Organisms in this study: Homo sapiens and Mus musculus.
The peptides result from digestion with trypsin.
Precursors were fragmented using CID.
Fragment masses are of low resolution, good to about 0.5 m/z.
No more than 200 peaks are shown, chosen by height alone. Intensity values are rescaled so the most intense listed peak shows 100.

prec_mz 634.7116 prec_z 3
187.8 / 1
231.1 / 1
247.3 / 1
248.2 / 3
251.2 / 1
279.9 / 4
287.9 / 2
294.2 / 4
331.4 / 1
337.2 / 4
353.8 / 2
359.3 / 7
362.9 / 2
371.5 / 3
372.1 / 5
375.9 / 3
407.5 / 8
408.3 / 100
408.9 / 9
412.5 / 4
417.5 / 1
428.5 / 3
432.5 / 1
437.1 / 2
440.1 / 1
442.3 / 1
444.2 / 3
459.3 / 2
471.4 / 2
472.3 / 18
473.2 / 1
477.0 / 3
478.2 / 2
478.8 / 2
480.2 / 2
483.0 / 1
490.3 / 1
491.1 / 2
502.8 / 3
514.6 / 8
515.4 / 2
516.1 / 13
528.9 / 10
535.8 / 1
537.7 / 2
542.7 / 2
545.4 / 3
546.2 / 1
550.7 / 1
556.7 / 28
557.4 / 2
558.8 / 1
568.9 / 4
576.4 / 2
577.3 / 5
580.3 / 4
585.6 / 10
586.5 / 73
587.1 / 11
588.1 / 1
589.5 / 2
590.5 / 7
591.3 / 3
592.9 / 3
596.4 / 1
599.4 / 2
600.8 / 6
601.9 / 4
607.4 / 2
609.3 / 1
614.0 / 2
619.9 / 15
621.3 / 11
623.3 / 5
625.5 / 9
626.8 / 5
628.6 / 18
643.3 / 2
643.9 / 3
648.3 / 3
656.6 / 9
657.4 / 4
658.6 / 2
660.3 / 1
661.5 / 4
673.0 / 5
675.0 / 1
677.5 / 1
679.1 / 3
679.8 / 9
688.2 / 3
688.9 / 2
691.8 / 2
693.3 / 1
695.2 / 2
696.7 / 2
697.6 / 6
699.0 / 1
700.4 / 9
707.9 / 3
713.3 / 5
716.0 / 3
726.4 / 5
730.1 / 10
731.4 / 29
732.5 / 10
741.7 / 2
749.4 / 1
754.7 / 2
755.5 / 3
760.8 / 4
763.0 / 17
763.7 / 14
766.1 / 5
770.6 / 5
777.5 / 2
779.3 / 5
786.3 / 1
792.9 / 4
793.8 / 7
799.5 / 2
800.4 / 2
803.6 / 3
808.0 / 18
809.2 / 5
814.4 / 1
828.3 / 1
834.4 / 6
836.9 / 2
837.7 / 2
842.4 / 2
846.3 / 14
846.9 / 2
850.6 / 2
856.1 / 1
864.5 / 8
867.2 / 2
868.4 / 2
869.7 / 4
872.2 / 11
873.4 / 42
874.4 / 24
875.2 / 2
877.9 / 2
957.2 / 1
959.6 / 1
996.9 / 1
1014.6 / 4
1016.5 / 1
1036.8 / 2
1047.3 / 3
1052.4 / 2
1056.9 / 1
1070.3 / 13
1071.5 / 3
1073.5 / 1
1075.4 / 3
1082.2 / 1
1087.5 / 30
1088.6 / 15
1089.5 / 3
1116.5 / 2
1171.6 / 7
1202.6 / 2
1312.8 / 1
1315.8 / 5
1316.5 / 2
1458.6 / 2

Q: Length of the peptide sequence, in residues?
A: 12 residues.

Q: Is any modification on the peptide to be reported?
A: Yes, record a TMT 6/10/11-plex tag on the N-terminus and a TMT 6/10/11-plex tag on K1.

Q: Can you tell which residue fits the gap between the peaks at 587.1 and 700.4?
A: The gap comes to 113.3. The residue that fits is leucine or isoleucine (L/I), residue mass 113.1.

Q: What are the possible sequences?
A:
1. (+229.16)-K(+229.16)LDQLDWTVGLR | secure

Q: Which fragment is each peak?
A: 408.3: b3^2, 444.2: y4, 472.3: b4^2, 480.2: y8^2, 528.9: b5^2, 586.5: b6^2, 587.1: b1, 588.1: b1 iso1, 628.6: precursor-18^3, 679.8: b7^2, 700.4: b2, 730.1: b8^2, 731.4: y6, 732.5: y6 iso1, 808.0: b10^2, 846.3: y7, 864.5: b11^2, 1087.5: y9, 1088.6: y9 iso1, 1171.6: b6, 1202.6: y10

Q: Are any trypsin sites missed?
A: The peptide has 1, after K1.

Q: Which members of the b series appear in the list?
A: b1, b2, b3, b4, b5, b6, b7, b8, b10 and b11.

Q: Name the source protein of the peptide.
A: Gem (Nuclear organelle) associated protein 4 (Gemin4, Q6P6L6, Mus musculus), residues 762 to 773.

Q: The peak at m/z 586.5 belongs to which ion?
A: m/z 586.5: b6^2, the first 6 residues (KLDQLD), charge 2+.